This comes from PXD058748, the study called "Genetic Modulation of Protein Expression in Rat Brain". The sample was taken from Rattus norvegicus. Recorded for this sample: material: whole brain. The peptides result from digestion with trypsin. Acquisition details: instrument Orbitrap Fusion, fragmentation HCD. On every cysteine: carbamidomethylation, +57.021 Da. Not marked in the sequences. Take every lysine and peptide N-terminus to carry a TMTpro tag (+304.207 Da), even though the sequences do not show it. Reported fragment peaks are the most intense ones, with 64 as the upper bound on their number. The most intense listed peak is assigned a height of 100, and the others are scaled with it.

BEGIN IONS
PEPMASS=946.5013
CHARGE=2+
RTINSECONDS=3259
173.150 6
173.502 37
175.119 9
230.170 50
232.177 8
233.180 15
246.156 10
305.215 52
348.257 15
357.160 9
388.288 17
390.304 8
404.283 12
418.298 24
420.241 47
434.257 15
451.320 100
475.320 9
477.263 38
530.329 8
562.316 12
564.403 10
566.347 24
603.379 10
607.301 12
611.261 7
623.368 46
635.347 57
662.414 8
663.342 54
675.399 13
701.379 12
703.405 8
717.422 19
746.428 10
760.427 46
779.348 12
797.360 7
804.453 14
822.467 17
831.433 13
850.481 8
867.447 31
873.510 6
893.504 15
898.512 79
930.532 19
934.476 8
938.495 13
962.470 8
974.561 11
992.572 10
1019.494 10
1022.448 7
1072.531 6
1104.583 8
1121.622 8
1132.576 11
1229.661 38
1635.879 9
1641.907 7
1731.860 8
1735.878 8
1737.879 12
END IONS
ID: DGWPAMGIHGDK (confidence 0.99)
Molecular formula: C72[13C]14H132N18[15N]4O23S; Precursor error: -1.4 ppm; Explained intensity: 49%; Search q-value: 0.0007; Organism: Rattus norvegicus; Observed mass: 1890.988 Da; Order taken from the database: P4-A5
Assigned peaks: y1 451.320, y2 566.347, y3 623.368, y4 760.427, y5 873.510, y6 930.532, y9 1229.661, b1 420.241, b2 477.263, b3 663.342, b5 831.433, b6 962.470, b7 1019.494, b8 1132.576, a3 635.347, a6 934.476, a8 1104.583, int PAMG 357.160, int PAMGIH 607.301, cleaved tag 305.215